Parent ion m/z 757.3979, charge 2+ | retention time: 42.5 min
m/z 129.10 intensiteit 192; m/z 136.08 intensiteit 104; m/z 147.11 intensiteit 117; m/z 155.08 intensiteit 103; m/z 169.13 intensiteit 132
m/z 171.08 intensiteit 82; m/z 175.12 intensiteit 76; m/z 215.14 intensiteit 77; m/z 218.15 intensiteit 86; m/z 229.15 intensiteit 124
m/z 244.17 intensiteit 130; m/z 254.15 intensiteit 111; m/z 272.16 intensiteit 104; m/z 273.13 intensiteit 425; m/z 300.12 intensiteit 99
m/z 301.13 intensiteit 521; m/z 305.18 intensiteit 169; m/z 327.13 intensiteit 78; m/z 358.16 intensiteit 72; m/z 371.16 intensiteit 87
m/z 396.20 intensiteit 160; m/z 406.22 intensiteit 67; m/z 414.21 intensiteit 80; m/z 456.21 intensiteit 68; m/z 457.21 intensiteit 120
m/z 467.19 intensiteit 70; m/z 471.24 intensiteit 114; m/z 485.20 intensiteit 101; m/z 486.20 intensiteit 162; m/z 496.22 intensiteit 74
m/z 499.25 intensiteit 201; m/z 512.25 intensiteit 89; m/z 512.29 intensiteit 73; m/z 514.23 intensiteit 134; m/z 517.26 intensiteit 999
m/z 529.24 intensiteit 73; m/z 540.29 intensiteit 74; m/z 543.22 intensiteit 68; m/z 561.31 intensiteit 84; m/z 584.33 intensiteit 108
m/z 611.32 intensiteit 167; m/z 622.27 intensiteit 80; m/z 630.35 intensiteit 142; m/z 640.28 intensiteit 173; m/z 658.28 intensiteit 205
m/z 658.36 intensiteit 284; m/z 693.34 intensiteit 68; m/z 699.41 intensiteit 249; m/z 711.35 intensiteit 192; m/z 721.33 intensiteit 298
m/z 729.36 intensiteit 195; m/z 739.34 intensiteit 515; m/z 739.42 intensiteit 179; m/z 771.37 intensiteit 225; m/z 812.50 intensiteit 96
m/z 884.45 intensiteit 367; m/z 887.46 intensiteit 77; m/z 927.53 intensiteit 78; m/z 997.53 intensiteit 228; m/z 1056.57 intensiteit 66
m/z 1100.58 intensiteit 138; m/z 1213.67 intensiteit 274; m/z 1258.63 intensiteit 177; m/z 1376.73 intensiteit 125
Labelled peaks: y1 +K = 147.11 | y2 +A = 218.15 | y3 +S = 305.18 | y5 +PD = 517.26 | y6 +I = 630.35 | y10 = 1100.58 | y11 +I = 1213.67 | y12 +Y = 1376.73 | b2 +HY = 301.13 | b3 +I = 414.21 | b4 +D = 529.24 | b5 +E = 658.28 | b6 +L = 771.37 | b7 +L = 884.45 | b8 +I = 997.53 | y1-H2O = 129.10 | y5-H2O = 499.25 | b3-H2O = 396.20 | b5-H2O = 640.28 | a2 = 273.13 | int PDS = 300.12 | int IDE = 358.16 | int PDSA = 371.16 | int IDEL = 471.24 | imm(Y) = 136.08
Peptide call: HYIDELLIPDSAK 0.99
PTMs: none
Theoretical neutral mass: 1512.7824 Da
Precursor error: -0.8 ppm
Source protein: Transforming growth factor-beta-induced protein ig-h3 (TGFBI, Q15582)
Species: Homo sapiens
Observed mass: 1512.781 Da
Cleavage: one end was not made by the enzyme

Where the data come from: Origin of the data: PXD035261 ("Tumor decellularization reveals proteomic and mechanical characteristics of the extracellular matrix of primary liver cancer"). The analysed material came from Homo sapiens. Cleavage enzyme: trypsin. The instrument was Orbitrap Fusion Lumos, and the fragmentation method was HCD.